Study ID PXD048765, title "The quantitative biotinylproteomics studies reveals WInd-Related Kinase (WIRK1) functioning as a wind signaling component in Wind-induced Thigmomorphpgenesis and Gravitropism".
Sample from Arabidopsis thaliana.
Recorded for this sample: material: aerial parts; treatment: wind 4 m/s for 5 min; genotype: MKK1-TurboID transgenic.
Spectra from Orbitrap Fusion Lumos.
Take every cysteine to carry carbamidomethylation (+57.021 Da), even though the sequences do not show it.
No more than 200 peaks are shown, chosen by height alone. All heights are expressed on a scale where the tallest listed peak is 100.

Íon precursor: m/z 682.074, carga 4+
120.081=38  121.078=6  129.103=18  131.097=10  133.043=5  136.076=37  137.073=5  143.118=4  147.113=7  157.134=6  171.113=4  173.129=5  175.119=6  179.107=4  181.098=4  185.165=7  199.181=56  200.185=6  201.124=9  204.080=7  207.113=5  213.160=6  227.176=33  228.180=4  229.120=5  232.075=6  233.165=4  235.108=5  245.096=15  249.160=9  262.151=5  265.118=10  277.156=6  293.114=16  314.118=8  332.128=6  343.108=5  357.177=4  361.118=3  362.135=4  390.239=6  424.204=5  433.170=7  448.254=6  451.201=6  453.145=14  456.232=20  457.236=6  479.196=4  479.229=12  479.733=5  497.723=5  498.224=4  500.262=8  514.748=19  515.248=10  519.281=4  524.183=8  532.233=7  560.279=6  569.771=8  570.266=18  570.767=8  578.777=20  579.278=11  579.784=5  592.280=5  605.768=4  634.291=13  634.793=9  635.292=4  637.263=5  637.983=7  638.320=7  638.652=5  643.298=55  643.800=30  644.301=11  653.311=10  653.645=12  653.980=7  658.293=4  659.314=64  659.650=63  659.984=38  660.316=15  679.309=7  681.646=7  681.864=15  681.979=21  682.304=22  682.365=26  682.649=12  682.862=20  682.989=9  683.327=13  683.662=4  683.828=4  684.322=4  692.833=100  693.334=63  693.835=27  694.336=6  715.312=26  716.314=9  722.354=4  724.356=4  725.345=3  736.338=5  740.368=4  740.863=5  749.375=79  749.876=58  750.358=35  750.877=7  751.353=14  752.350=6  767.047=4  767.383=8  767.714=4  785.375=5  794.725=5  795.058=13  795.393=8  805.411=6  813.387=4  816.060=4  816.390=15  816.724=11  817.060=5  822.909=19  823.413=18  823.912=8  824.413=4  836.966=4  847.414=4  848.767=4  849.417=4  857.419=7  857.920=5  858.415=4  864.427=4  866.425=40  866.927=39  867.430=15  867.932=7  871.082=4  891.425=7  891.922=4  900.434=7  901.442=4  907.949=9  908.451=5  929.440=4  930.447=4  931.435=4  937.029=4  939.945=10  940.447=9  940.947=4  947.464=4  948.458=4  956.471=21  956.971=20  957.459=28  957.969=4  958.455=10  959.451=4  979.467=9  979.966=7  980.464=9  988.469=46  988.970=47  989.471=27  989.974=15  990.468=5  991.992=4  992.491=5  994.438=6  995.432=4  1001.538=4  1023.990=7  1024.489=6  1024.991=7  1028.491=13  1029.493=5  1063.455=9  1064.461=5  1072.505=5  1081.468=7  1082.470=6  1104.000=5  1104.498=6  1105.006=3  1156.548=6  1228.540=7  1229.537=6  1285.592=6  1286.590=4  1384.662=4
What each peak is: y1 +R 175.119; y2 +S 262.151; y4 +GH 456.232; y6 +SD 658.293; y7 +G 715.312; y9 +GK 900.434; y10 +G 957.459; y10^2 479.229; y11 +A 1028.491; y11^2 514.748; y12 +Q 1156.548; y12^2 578.777; y13 +E 1285.592; y13^2 643.298; y14 +V 1384.662; y14^2 692.833; y15^2 +I 749.375; y16^2 +F 822.909; y17^2 +S 866.425; y18^2 +M[+15.9949] 939.945; y19^2 +P 988.469; y19^3 659.314; y20^2 +A 1023.990; y21^2 +C 1104.000; y21^3 736.338; b2 +LL 227.176; b3 +Y 390.239; b4 +E 519.281; b5 +C 679.309; b8 +APM[+15.9949] 994.438; b9 +S 1081.468; b10 +F 1228.540; y12-H2O^2 569.771; y12-NH3^2 570.266; y13-H2O^2 634.291; y14-NH3^2 684.322; y15-H2O^2 740.368; y15-NH3^2 740.863; y17-H2O^2 857.419; y18-CH4SO^2 907.949; y18-NH3^2 931.435; y19-CH4SO^2 956.471; y19-H2O^2 979.467; y20-CH4SO^2 991.992; b8-CH4SO 930.447; b9-H2O 1063.455; a2 199.181; internal-IV-CO 185.165; internal-VE-CO 201.124; internal-CA-CO 204.080; internal-SF-CO 207.113; internal-IV 213.160; internal-VE 229.120; internal-CA 232.075; internal-SF 235.108; internal-PM[+15.9949] 245.096; internal-LY-CO 249.160; internal-YE-CO 265.118; internal-LY 277.156; internal-YE 293.114; internal-PM[+15.9949]S-H2O 314.118; internal-PM[+15.9949]S 332.128; internal-ECA-H2O 343.108; internal-VEQ 357.177; internal-ECA 361.118; internal-YEC 453.145; internal-PM[+15.9949]SF 479.196; internal-YECA 524.183; internal-PM[+15.9949]SFI 592.280; imm. F 120.081; imm. C(cam) 133.043; imm. Y 136.076; a2 13C 200.185; b2 13C 228.180; y4 13C 457.236; y10^2 13C 479.733; y11^2 13C 515.248; y12-NH3^2 13C 570.767; y12^2 13C 579.278; y12^2 13C2 579.784; y13-H2O^2 13C 634.793; y13-H2O^2 13C2 635.292; y13^2 13C 643.800; y13^2 13C2 644.301; y19^3 13C 659.650; y19^3 13C2 659.984; y19^3 13C3 660.316; y14^2 13C 693.334; y14^2 13C2 693.835; y14^2 13C3 694.336; y7 13C 716.314; y15^2 13C 749.876; y16^2 13C 823.413; y16^2 13C2 823.912; y16^2 13C3 824.413; y17-H2O^2 13C 857.920; y17-H2O^2 13C2 858.415; y17^2 13C 866.927; y17^2 13C2 867.430; y17^2 13C3 867.932; y9 13C 901.442; y18-CH4SO^2 13C 908.451; y18^2 13C 940.447; y18^2 13C2 940.947; y19-CH4SO^2 13C 956.971; y10 13C 958.455; y10 13C2 959.451; y19-H2O^2 13C 979.966; y19-H2O^2 13C2 980.464; y19^2 13C 988.970; y19^2 13C2 989.471; y19^2 13C3 989.974; y20-CH4SO^2 13C 992.491; b8 13C 995.432; y20^2 13C 1024.489; y20^2 13C2 1024.991; y11 13C 1029.493; b9-H2O 13C 1064.461; b9 13C 1082.470; y21^2 13C 1104.498; y21^2 13C2 1105.006; b10 13C 1229.537; y13 13C 1286.590
Likeliest peptide: LLYECAPM[+15.9949]SFIVEQAGGKGSDGHSR - almost certain
Modified residues: oxidation on M8
Intensity explained: 76%
Precursor neutral mass: 2724.267 Da